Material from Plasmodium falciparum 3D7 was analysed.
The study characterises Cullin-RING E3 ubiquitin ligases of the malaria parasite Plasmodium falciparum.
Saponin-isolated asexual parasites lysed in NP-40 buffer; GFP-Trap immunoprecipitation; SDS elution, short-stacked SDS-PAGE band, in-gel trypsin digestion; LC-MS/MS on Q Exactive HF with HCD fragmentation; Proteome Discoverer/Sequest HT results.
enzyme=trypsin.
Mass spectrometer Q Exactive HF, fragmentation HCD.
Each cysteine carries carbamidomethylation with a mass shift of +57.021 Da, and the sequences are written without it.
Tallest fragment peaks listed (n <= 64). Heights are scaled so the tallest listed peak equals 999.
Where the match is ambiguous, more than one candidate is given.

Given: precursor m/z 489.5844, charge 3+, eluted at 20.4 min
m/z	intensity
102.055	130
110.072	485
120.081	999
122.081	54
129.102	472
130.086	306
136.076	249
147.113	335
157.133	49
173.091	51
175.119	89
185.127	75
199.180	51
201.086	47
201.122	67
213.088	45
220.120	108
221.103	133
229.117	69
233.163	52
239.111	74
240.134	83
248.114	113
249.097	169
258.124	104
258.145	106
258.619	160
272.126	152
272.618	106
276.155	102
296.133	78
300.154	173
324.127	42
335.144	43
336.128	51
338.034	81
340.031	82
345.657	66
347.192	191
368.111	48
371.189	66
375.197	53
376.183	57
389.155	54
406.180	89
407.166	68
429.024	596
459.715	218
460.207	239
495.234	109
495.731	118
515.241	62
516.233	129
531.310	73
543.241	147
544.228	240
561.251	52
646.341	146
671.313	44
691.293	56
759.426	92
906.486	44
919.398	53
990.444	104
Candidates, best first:
  QHSAHFLDAIAEK 99%
Modifications: none | Chemical formula: C65H99N19O20 | Share of listed intensity explained: 72% | Bond coverage: 7 of 12
Interpreted peaks: 102.055 imm(E); 110.072 imm(H); 120.081 imm(F); 129.102 y1-H2O; 130.086 y1-NH3; 147.113 y1; 157.133 internal AI-CO; 173.091 internal AE-CO; 185.127 internal AI; 201.086 internal AE; 201.122 internal LD-CO; 229.117 internal LD; 248.114 b2-H2O; 249.097 b2-NH3; 258.145 y2-H2O; 272.126 b5-H2O++; 272.618 b5-NH3++; 276.155 y2; 296.133 internal HSA; 300.154 internal LDA; 335.144 b3-H2O; 336.128 b3-NH3; 345.657 b6-H2O++; 347.192 y3; 371.189 internal DAIA; 406.180 b4-H2O; 407.166 b4-NH3; 459.715 b8-H2O++; 460.207 b8-NH3++; 495.234 b9-H2O++; 495.731 b9-NH3++; 531.310 y5; 543.241 b5-H2O; 544.228 b5-NH3; 561.251 b5; 646.341 y6; 691.293 b6-NH3; 759.426 y7; 906.486 y8; 919.398 b8-NH3; 990.444 b9-NH3